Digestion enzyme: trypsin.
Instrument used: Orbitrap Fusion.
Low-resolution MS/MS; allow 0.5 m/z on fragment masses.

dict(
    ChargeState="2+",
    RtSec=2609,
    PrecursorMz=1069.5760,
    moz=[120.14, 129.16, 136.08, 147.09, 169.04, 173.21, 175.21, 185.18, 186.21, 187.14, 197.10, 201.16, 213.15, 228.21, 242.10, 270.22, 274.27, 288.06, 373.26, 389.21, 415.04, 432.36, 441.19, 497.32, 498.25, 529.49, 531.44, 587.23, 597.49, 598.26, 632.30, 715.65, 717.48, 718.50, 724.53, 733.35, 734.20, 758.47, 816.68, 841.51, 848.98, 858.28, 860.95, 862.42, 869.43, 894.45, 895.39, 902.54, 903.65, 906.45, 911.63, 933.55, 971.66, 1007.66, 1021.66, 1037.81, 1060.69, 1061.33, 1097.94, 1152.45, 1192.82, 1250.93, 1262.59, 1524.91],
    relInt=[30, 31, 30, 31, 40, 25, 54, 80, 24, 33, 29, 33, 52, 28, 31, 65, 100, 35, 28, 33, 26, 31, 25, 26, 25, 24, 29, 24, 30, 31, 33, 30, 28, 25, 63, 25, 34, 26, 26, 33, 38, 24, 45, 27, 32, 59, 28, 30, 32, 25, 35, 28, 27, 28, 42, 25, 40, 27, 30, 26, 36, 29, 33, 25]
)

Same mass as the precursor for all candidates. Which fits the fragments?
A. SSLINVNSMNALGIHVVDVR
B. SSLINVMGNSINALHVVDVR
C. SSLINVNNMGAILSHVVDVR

A, which is SSLINVNSMNALGIHVVDVR. b and y ions with a match: 12 for A, 8 for B and 9 for C.

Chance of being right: 99%
Peaks accounted for:
147.09	a_2+
175.21	y_1+ or b_2+
270.22	b_3-H2O+
274.27	y_2+
288.06	b_3+
373.26	a_4+
389.21	y_3+
497.32	b_5-H2O+
587.23	y_5+
724.53	y_6+
869.43	y_16++
894.45	y_8+
895.39	y_8+ isotope
1007.66	y_9+
1060.69	p-H2O++
1192.82	y_11+
1524.91	y_14+